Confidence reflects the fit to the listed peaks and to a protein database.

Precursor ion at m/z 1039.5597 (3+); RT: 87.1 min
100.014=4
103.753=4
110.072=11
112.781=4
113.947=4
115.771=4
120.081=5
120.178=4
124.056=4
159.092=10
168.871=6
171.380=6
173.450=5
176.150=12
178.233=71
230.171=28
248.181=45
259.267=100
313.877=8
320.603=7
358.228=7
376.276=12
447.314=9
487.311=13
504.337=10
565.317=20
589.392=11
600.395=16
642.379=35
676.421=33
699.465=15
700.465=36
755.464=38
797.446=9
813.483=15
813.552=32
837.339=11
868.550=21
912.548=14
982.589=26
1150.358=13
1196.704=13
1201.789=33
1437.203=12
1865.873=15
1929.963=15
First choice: [+229.1629]-QQGVILNM[+15.9949]AATYAWGAGAGVVHSAAAK[+229.1629] (90%)
Modified residues: a TMT 6/10/11-plex tag on the N-terminus, oxidation on M8 and a TMT 6/10/11-plex tag on K27; Elemental formula: C133[13C]8H224N36[15N]2O39S; Share of listed intensity explained: 34%; Backbone bonds with an ion: 12 of 26; Measured neutral mass: 3115.657 Da
Matched peaks: 755.464: b(5); 642.379: b(4); 676.421: y(5); 230.171: intact tag; 982.589: b(7); 868.550: b(6); 813.483: y(6); 912.548: y(7); 1196.704: y(11); 376.276: y(1); 589.392: y(4); 110.072: immonium H; 159.092: immonium W; 447.314: y(2); 358.228: b(1)

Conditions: The biological source of the sample is Bacillus subtilis PY79. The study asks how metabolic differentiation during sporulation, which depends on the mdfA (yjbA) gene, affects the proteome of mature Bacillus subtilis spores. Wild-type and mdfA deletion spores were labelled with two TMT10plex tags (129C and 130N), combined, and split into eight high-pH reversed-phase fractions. Enzyme: trypsin. MS used: Orbitrap Fusion.